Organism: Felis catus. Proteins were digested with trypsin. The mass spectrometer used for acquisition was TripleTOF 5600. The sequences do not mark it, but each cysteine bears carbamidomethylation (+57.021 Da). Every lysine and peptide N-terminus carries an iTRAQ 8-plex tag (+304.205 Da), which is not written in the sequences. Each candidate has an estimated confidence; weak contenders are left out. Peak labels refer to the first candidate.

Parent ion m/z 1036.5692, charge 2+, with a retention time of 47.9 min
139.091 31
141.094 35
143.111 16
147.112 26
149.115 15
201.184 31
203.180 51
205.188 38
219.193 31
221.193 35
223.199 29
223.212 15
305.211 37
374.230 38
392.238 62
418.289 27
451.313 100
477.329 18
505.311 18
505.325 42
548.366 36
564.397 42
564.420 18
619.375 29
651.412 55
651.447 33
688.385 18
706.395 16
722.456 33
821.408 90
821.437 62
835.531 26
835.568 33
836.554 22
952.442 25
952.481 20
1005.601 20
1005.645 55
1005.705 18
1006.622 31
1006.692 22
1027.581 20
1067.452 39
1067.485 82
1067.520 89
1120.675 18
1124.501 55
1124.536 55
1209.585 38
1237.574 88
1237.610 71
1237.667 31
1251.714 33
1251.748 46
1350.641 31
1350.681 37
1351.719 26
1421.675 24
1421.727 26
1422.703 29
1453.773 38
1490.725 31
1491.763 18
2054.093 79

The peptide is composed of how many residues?
14 amino acid residues.

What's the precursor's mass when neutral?
Take the m/z, subtract 1.00728, multiply what remains by 2, and you get 2071.124 Da.

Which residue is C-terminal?
K, lysine.

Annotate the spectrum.
y1 +K: 451.313
y2 +L: 564.397
y3 +S: 651.447
y4 +A: 722.456
y5 +L: 835.568
y7 +GI: 1005.645
y8 +D: 1120.675
y9 +M: 1251.714
y11 +SD: 1453.773
b1 +S: 392.238
b2 +L: 505.325
b3 +N: 619.375
b4 +S: 706.395
b5 +D: 821.437
b6 +M: 952.481
b7 +D: 1067.485
b8 +G: 1124.536
b9 +I: 1237.610
b10 +L: 1350.681
b11 +A: 1421.727
b4-H2O: 688.385
b12-H2O: 1490.725
a2: 477.329
prec-H2O^2+: 1027.581
intact tag: 305.211

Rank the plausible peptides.
SLNSDMDGILASLK
Confidence: 0.99

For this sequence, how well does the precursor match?
The calculated m/z comes out at 1036.5795, for an error of -9.9 ppm.